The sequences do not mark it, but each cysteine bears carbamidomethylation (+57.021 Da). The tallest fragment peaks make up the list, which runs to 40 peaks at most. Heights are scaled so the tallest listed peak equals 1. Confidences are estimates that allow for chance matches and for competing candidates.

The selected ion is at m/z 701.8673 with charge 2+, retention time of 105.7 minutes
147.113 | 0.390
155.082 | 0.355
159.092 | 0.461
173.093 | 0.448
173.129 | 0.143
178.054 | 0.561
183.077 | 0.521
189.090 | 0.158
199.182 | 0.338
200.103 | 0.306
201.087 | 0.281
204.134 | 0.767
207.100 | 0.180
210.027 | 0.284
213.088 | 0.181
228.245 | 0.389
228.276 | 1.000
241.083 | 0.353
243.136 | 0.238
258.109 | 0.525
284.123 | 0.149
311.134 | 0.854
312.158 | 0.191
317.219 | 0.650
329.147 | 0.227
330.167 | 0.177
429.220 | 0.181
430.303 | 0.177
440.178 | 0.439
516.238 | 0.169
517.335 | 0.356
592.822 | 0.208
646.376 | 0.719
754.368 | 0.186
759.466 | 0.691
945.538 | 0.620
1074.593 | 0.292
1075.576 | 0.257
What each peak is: 147.113 is y1, 204.134 is y2, 317.219 is y3, 430.303 is y4, 517.335 is y5, 646.376 is y6, 759.466 is y7, 945.538 is y8, 1074.593 is y9, 201.087 is b2, 329.147 is b3, 592.822 is y10-H2O²⁺, 183.077 is b2-H2O, 311.134 is b3-H2O, 440.178 is b4-H2O, 173.093 is a2, 200.103 is internal-AQ, 243.136 is internal-IE, 258.109 is internal-QE, 312.158 is internal-IES-H2O, 330.167 is internal-IES, 159.092 is W immonium
Sequence: EAQEWIESILGK 99%
PTMs: none | Theoretical neutral mass: 1401.7140 Da | Error: +4.3 ppm | Explained intensity: 66% | Bonds covered: 10 of 11 | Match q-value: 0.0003 | Observed mass: 1401.720 Da

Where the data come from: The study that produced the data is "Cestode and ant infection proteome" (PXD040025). Origin (species): Temnothorax nylanderi. Digestion enzyme: trypsin. How were the spectra acquired? On Q Exactive HF, using HCD.